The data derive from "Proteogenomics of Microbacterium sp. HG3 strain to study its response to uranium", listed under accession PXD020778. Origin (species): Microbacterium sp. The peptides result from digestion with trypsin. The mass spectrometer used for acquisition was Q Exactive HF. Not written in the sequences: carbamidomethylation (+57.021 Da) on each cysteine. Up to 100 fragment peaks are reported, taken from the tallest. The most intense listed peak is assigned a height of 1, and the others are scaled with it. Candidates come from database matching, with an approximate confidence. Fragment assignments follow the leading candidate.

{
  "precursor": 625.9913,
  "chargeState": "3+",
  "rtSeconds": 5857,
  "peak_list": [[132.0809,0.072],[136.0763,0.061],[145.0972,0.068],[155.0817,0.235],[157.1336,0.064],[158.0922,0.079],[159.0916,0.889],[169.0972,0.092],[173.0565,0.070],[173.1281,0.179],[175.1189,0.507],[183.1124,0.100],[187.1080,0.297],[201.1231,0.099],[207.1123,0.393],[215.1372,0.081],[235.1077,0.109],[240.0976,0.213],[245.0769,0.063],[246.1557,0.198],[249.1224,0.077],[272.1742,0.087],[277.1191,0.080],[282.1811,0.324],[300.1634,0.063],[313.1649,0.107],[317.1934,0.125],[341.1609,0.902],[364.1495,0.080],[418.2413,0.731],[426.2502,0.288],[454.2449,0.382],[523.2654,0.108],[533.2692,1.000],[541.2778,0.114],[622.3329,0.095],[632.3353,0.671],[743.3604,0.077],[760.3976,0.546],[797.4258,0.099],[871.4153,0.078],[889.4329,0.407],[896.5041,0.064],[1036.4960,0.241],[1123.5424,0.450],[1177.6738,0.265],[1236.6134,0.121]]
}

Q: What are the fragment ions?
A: 175.1189 [y1 +R]; 246.1557 [y2 +A]; 317.1934 [y3 +A]; 418.2413 [y4 +T]; 533.2692 [y5 +D]; 632.3353 [y6 +V]; 760.3976 [y7 +Q]; 889.4329 [y8 +E]; 1036.4960 [y9 +F]; 1123.5424 [y10 +S]; 1236.6134 [y11 +I]; 187.1080 [b2 +VS]; 158.0922 [y1-NH3]; 300.1634 [y3-NH3]; 743.3604 [y7-NH3]; 871.4153 [y8-H2O]; 169.0972 [b2-H2O]; 282.1811 [b3-H2O]; 622.3329 [b6-H2O]; 155.0817 [internal PG]; 173.1281 [internal SI-CO]; 183.1124 [internal SI-H2O]; 201.1231 [internal SI]; 207.1123 [internal SF-CO]; 235.1077 [internal SF]; 249.1224 [internal FE-CO]; 277.1191 [internal FE]; 341.1609 [internal PGW]; 364.1495 [internal SFE]; 454.2449 [internal IPGW]; 541.2778 [internal PGWIS]; 159.0916 [W immonium]

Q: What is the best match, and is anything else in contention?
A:
1. VSIPGWISFEQVDTAAR (0.99)

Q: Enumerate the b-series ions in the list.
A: b2.

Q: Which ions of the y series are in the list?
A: y1, y2, y3, y4, y5, y6, y7, y8, y9, y10 and y11.

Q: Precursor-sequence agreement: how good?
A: From the calculated m/z, 625.9915, an error of -0.3 ppm follows.

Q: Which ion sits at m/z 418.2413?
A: The ion observed at m/z 418.2413 is y4. It represents the last 4 residues (TAAR), charge 1+.